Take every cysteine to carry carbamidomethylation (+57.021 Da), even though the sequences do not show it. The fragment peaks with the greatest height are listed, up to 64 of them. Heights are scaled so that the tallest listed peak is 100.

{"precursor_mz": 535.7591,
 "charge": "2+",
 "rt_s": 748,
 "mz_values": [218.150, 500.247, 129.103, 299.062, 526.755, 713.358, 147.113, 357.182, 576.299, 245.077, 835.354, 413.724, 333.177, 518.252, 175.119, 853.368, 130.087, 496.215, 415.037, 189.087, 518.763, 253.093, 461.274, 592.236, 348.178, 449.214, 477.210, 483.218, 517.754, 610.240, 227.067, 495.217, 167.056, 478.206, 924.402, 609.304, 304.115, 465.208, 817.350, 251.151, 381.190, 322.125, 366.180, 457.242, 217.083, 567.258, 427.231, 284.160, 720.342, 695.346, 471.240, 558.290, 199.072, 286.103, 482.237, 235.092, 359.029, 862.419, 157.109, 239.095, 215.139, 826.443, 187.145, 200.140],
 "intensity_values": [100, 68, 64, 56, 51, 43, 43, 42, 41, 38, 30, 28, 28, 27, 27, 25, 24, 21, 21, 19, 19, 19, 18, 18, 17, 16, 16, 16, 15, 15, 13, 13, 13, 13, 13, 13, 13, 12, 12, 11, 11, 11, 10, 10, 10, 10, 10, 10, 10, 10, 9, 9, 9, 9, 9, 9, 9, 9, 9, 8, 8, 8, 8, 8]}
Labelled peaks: 147.113: y1 +K, 218.150: y2 +A, 333.177: y3 +N(+0.98), 461.274: y4 +K, 576.299: y5 +D, 713.358: y6 +H, 357.182: y6++, 826.443: y7 +I, 413.724: y7++, 471.240: y8++ +D, 245.077: b2 +ED, 495.217: b4 +IH, 610.240: b5 +D, 853.368: b7 +KN(+0.98), 924.402: b8 +A, 129.103: y1-H2O, 130.087: y1-NH3, 200.140: y2-H2O, 558.290: y5-H2O, 695.346: y6-H2O, 348.178: y6-H2O++, 227.067: b2-H2O, 477.210: b4-H2O, 592.236: b5-H2O, 835.354: b7-H2O, 217.083: a2, 526.755: precursor-H2O++, 251.151: IH internal, 253.093: HD internal, 366.180: DIH internal, 381.190: HDK internal, 496.215: HDKN(+0.98) internal
Leading candidate: EDIHDKN(+0.98)AK (99%)
Calculated mass: 1069.5040 Da | Precursor error: -0.3 ppm | Bond coverage: 8 of 8 | Order taken from the database: none

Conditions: Source organism: Homo sapiens. Sample details: material: lens fiber cells; extract: urea-insoluble fraction. Proteins were proteolysed with trypsin. Fragmentation by HCD; spectra measured on Q Exactive.